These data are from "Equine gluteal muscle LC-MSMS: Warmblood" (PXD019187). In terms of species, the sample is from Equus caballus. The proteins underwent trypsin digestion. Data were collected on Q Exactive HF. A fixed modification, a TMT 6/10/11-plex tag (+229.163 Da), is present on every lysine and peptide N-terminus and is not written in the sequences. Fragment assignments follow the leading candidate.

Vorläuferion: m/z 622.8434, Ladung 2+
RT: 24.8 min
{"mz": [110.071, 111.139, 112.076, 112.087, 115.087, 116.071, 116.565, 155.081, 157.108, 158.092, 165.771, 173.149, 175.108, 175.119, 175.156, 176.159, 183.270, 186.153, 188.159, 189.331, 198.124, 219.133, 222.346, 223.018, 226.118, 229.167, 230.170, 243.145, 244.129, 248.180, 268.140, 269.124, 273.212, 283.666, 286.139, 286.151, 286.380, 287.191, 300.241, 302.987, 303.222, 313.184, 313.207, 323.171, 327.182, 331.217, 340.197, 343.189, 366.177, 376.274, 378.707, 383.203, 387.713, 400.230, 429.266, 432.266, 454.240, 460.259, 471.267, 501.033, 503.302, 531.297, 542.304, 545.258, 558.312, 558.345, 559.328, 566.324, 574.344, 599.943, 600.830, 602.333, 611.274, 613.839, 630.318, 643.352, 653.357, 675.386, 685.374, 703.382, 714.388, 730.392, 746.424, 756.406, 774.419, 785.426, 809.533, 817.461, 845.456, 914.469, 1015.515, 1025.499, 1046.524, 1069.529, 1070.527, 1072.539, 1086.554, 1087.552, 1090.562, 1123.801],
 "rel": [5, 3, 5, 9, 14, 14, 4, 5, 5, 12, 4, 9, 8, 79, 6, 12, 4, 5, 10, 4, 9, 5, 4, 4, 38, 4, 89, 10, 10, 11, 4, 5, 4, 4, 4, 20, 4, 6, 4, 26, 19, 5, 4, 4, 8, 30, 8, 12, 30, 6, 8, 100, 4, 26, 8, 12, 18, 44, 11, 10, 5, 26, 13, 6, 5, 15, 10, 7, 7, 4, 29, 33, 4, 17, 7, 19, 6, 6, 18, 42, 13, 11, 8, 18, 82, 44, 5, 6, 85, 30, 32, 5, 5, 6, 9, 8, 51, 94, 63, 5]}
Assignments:
ion	m/z
y1+	175.119
b1+	331.217
b2+	460.259
b3+	531.297
y1-H2O+	157.108
y1-NH3+	158.092
y3-H2O+	383.203
a1+	303.222
a2+	432.266
a3+	503.302
immonium R-NH3	112.087
tag ion	230.170
Proposed peptide: TEAEALEPR (moderate, 75%) or TEAAELEPR (very weak, 5%)
These differ by one swap of neighbours.
Measured neutral mass: 1243.672 Da